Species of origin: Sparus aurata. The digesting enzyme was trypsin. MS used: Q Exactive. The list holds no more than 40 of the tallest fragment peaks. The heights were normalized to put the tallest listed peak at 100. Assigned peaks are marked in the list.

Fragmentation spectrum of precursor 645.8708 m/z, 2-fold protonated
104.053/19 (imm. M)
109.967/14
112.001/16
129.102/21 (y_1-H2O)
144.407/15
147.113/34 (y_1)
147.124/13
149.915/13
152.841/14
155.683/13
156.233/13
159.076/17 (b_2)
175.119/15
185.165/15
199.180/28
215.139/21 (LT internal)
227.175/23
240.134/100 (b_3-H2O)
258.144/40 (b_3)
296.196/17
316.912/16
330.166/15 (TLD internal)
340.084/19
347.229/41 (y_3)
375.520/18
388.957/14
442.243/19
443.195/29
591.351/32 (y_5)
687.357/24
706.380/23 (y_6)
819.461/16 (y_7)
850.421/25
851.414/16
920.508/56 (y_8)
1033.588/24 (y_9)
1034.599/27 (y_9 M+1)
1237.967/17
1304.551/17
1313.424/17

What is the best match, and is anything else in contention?
1. GTVLTLDMLTVK, probability 0.99